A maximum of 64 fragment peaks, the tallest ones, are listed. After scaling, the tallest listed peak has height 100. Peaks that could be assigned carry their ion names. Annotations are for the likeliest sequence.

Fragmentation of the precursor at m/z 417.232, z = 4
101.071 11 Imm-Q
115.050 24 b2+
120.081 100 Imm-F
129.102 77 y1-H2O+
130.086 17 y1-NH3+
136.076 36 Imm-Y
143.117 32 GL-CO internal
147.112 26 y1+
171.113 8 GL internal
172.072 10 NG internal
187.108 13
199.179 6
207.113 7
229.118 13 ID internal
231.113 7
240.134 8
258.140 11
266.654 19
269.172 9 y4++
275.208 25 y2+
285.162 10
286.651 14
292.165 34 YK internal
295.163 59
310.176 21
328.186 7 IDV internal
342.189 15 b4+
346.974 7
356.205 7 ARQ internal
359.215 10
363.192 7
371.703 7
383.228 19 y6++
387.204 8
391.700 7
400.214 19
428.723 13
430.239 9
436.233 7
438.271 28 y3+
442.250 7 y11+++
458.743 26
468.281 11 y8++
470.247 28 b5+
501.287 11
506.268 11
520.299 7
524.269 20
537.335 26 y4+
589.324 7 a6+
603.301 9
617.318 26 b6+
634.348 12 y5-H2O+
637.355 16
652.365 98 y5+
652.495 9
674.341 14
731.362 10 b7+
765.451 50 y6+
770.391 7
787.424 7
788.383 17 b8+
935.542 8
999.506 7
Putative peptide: GGARQFNGLIDVYKK
Confidence: very strong, 99%
Modifications: none
Formula: C75H120N22O21
Calculated monoisotopic mass: 1664.8998 Da
Explained intensity: 65%
Stretches of unproven order: A3-R4

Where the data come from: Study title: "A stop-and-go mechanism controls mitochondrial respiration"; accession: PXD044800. Species: Saccharomyces cerevisiae. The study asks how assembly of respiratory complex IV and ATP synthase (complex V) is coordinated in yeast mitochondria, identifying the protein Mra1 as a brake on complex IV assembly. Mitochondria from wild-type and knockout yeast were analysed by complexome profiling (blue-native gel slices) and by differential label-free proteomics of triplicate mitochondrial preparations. Mitochondria solubilised in digitonin for blue-native PAGE slices, or in Laemmli buffer for SDS-PAGE sections; in-gel tryptic digestion; nano-LC C18 reversed phase; Orbitrap Exploris 480, positive mode, data-dependent HCD MS/MS, label-free. Proteins were proteolysed with trypsin. Mass spectrometer: Orbitrap Exploris 480.